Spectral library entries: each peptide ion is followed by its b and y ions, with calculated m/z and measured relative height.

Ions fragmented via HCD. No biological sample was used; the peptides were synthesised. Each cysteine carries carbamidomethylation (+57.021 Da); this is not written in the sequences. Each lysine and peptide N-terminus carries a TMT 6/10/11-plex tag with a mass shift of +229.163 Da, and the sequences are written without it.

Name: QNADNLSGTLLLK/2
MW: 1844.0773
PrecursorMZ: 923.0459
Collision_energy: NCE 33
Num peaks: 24
358.229 509 b_1+
376.276 999 y_1+
472.272 340 b_2+
489.360 589 y_2+
543.309 230 b_3+
602.444 350 y_3+
658.336 869 b_4+
715.528 190 y_4+
772.379 360 b_5+
816.576 80 y_5+
873.597 250 y_6+
885.463 350 b_6+
960.629 390 y_7+
972.495 180 b_7+
1029.516 80 b_8+
1073.713 90 y_8+
1130.564 140 b_9+
1187.756 280 y_9+
1243.648 170 b_10+
1302.783 80 y_10+
1356.732 160 b_11+
1373.820 60 y_11+
1469.816 100 b_12+
1487.863 110 y_12+

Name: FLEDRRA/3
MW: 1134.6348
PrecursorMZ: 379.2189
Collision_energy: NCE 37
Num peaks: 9
201.632 689 y_3++
246.156 160 y_2+
259.146 569 y_4++
377.239 999 b_1+
380.209 120 y_6++
402.257 60 y_3+
490.323 320 b_2+
619.365 180 b_3+
734.392 110 b_4+

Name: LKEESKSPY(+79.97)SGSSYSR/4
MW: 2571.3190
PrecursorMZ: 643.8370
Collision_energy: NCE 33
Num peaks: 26
175.119 150 y_1+
262.151 30 y_2+
343.254 40 b_1+
350.760 60 b_2++
415.281 120 b_3++
425.214 30 y_3+
468.301 190 b_6+++
479.802 150 b_4++
497.311 999 b_7+++
523.318 50 b_5++
542.211 110 y_9++
585.727 20 y_10++
599.278 30 y_5+
610.672 110 b_9+++
656.300 40 y_6+
658.690 70 b_11+++
716.711 40 b_13+++
744.031 80 y_15+++
745.463 80 b_7++
764.356 30 y_11++
771.066 40 b_14+++
800.076 200 b_15+++
807.872 60 y_12++
872.393 30 y_13++
1083.414 200 y_9+
1170.446 40 y_10+

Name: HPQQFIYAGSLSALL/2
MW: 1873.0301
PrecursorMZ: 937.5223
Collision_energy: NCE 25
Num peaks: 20
245.186 228 y_2+
367.229 342 b_1+
403.255 57 y_4+
572.311 628 b_7++
592.340 114 b_3+
607.830 885 b_8++
636.340 742 b_9++
679.856 885 b_10++
720.399 114 b_4+
736.398 314 b_11++
779.914 999 b_12++
815.433 428 b_13++
867.467 200 b_5+
871.975 657 b_14++
894.493 86 y_9+
980.552 714 b_6+
1143.615 314 b_7+
1214.652 314 b_8+
1271.673 86 b_9+
1471.790 86 b_11+